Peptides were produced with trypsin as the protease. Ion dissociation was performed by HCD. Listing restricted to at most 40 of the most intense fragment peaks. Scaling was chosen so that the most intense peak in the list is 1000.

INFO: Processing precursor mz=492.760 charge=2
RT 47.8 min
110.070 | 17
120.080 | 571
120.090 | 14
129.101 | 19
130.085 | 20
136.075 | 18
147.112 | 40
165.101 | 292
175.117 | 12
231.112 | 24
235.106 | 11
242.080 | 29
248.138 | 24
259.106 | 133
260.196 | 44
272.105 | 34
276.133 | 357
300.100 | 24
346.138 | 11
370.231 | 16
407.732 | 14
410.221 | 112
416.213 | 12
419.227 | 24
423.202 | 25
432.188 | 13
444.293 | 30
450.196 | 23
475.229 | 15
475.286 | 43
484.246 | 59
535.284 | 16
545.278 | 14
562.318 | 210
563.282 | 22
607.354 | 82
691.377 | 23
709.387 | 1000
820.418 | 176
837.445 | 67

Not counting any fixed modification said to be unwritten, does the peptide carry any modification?
Modifications to report: none.

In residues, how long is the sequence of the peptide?
Peptide length = 8 residues.

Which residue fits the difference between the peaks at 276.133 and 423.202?
The gap is 147.069, which matches phenylalanine (F), residue mass 147.068.

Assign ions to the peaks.
709.387 y6, 120.080 F immonium, 276.133 b2, 562.318 y5, 820.418 y7-NH3, 259.106 b2-NH3, 410.221 y7-H2O 2+, 837.445 y7, 484.246 prec-NH3 2+, 260.196 y2, 475.286 y4, 147.112 y1, 423.202 b3, 419.227 y7 2+, 248.138 a2, 691.377 y6-H2O, 450.196 internal QFSS, 130.085 y1-NH3, 129.101 y1-H2O, 416.213 internal SSQL, 235.106 internal FS

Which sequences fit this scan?
FQFSSQLK, 99%

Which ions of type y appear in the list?
y1, y2, y4, y5, y6 and y7.

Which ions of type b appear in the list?
b2 and b3.